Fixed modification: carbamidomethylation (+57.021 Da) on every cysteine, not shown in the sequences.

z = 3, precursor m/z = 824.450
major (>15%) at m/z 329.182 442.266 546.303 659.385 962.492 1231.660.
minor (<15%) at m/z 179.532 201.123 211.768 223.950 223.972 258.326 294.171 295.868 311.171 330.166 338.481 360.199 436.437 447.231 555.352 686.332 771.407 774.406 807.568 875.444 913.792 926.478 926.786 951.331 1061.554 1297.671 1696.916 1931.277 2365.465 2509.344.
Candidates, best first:
1. VTQIISELDQLGLVSTDIVSQGR	99%
Modifications: none; Molecular formula: C106H183N29O38; Calculated mass: 2470.3279 Da; Share of listed intensity explained: 73%; Cleavages seen: 13 of 22; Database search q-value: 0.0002; Source protein: ORC1-type DNA replication protein (cdc6-3, A0A060HIA6)
Fragment assignments:
m/z 201.123: b2+
m/z 311.171: b3-H2O+
m/z 329.182: b3+
m/z 330.166: internal ISE
m/z 360.199: y3+
m/z 442.266: b4+
m/z 447.231: y4+
m/z 546.303: y5+
m/z 555.352: b5+
m/z 659.385: y6+
m/z 774.406: y7+
m/z 875.444: y8+
m/z 962.492: y9+
m/z 1061.554: y10+
m/z 1231.660: y12+

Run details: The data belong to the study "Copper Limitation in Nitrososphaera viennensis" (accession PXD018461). Source organism: Nitrososphaera viennensis EN76. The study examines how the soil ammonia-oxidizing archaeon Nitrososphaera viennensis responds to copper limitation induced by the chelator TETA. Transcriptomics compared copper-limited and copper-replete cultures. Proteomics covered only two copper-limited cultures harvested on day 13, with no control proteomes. The sample: strain: EN76; material: cells; treatment: copper limitation (TETA chelator); time: 13 days; extract: TRIzol protein extract. For digestion, trypsin was used. MS used: Q Exactive Plus. Where isotope peaks gave a fragment's charge, it was converted to its singly charged m/z.